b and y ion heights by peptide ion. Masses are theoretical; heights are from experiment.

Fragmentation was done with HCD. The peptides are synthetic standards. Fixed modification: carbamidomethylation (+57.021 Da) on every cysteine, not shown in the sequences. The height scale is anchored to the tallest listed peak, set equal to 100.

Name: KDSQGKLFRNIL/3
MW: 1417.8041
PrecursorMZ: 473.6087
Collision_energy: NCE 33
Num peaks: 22
132.102 100 y1
230.114 2 b4(2+)
244.129 25 b2
245.186 10 y2
331.161 5 b3
379.214 7 b7(2+)
388.245 3 y6(2+)
452.292 3 y7(2+)
480.803 7 y8(2+)
515.330 15 y4
516.241 8 b5
530.799 3 b9(2+)
544.832 3 y9(2+)
587.820 23 b10(2+)
588.348 42 y10(2+)
644.336 48 b6
645.862 55 y11(2+)
662.398 85 y5
757.420 3 b7
775.482 63 y6
903.577 7 y7
960.599 18 y8

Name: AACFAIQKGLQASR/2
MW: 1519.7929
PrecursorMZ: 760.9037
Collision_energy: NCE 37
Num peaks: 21
143.081 11 b2
175.119 16 y1
262.151 4 y2
303.112 64 b3
333.188 20 y3
450.181 28 b4
461.247 6 y4
500.799 5 y9(2+)
521.218 25 b5
536.317 4 y10(2+)
574.331 4 y5
609.851 4 y11(2+)
631.352 80 y6
689.867 9 y12(2+)
725.385 3 y13(2+)
759.447 66 y7
887.506 100 y8
1000.590 83 y9
1071.627 69 y10
1218.695 32 y11
1378.726 6 y12

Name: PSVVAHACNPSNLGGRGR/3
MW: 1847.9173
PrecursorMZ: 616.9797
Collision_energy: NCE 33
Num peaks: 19
175.119 24 y1
185.092 34 b2
232.140 4 y2
284.160 28 b3
383.229 8 b4
454.266 4 b5
457.252 9 y9(2+)
468.721 4 b9(2+)
514.273 9 y10(2+)
594.289 29 y11(2+)
629.807 64 y12(2+)
674.327 4 b13(2+)
698.337 86 y13(2+)
733.855 100 y14(2+)
783.389 67 y15(2+)
832.924 20 y16(2+)
876.440 42 y17(2+)
913.496 7 y9
936.436 4 b9

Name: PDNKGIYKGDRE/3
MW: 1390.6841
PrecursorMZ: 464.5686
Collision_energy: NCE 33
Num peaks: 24
148.060 4 y1
213.087 23 b2
302.656 14 y5(2+)
304.162 17 y2
313.169 3 b6(2+)
327.130 7 b3
384.188 15 y6(2+)
419.188 4 y3
440.730 2 y7(2+)
455.225 10 b4
458.748 5 b8(2+)
469.241 15 y8(2+)
476.210 100 y4
512.246 13 b5
533.288 22 y9(2+)
590.309 47 y10(2+)
604.305 57 y5
625.330 12 b6
647.823 95 y11(2+)
767.368 40 y6
788.394 7 b7
880.452 8 y7
937.474 35 y8
1065.569 2 y9

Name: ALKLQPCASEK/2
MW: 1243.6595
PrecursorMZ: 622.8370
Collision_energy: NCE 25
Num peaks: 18
147.113 5 y1
185.128 5 b2
276.155 1 y2
313.223 12 b3
363.187 5 y3
426.307 38 b4
434.225 3 y4
530.776 91 y9(2+)
554.366 48 b5
587.318 12 y10(2+)
594.255 1 y5
691.308 100 y6
819.367 37 y7
882.487 4 b8
932.451 72 y8
969.519 3 b9
1060.546 12 y9
1098.561 6 b10

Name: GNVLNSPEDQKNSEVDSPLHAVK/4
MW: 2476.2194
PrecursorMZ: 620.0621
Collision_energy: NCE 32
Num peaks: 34
147.113 9 y1
172.072 100 b2
246.181 5 y2
271.140 53 b3
317.218 9 y3
332.711 10 y6(2+)
376.227 14 y7(2+)
384.224 5 b4
433.740 4 y8(2+)
454.277 11 y4
483.274 5 y9(2+)
567.361 3 y5
591.312 2 y11(2+)
599.299 3 y16(3+)
631.650 47 y17(3+)
648.333 2 y12(2+)
660.660 13 y18(3+)
664.414 26 y6
698.675 3 y19(3+)
712.381 4 y13(2+)
736.369 2 y20(3+)
751.446 24 y7
776.410 8 y14(2+)
833.923 11 y15(2+)
866.473 36 y8
898.445 8 y16(2+)
946.971 48 y17(2+)
965.541 16 y9
990.487 16 y18(2+)
1047.509 7 y19(2+)
1094.584 4 y10
1181.616 4 y11
1295.659 4 y12
1423.754 1 y13

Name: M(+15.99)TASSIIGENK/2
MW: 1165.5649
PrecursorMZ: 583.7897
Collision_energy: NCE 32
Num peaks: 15
147.113 33 y1
249.090 89 b2
261.156 51 y2
320.127 25 b3
390.198 8 y3
407.159 7 b4
447.220 100 y4
560.304 70 y5
607.276 3 b6
673.388 24 y6
760.420 41 y7
847.452 83 y8
906.424 3 b9
918.489 69 y9
1019.537 20 y10

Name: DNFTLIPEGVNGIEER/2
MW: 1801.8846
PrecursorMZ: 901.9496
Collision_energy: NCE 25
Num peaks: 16
230.077 8 b2
304.162 2 y2
377.146 6 b3
433.204 2 y3
478.193 13 b4
550.273 4 y10(2+)
591.277 26 b5
603.310 7 y5
606.815 2 y11(2+)
704.361 19 b6
717.353 2 y6
873.442 4 y8
1099.538 100 y10
1212.622 12 y11
1325.706 4 y12
1426.754 1 y13

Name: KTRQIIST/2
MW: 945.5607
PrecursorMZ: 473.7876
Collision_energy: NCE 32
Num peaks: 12
120.066 53 y1
207.098 76 y2
257.658 8 b4(2+)
314.200 72 b5(2+)
370.742 65 b6(2+)
386.251 6 b3
414.259 28 b7(2+)
514.310 18 b4
627.394 100 b5
740.478 94 b6
818.473 38 y7
827.510 16 b7

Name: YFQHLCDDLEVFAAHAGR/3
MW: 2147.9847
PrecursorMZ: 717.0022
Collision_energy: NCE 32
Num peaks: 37
175.119 10 y1
220.622 14 y4(2+)
232.140 7 y2
256.140 9 y5(2+)
291.659 13 y6(2+)
303.178 17 y3
311.139 7 b2
365.193 25 y7(2+)
414.727 13 y8(2+)
439.198 3 b3
440.236 32 y4
479.249 3 y9(2+)
482.703 3 b7(2+)
511.274 46 y5
535.791 3 y10(2+)
540.216 22 b8(2+)
576.257 9 b4
582.311 74 y6
596.758 9 b9(2+)
661.280 18 b10(2+)
689.341 12 b5
710.814 4 b11(2+)
729.379 100 y7
730.833 5 y13(2+)
787.375 6 y14(2+)
828.448 44 y8
849.371 2 b6
855.904 14 y15(2+)
957.490 20 y9
964.398 5 b7
1070.574 4 y10
1079.425 31 b8
1192.509 19 b9
1300.628 2 y12
1321.552 33 b10
1420.620 9 b11
1460.659 5 y13

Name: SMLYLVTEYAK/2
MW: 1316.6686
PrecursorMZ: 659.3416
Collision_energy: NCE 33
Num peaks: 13
147.113 9 y1
218.150 10 y2
219.080 100 b2
332.164 41 b3
381.213 21 y3
495.227 7 b4
510.256 12 y4
608.311 2 b5
611.304 37 y5
710.372 48 y6
823.456 56 y7
986.519 55 y8
1099.603 27 y9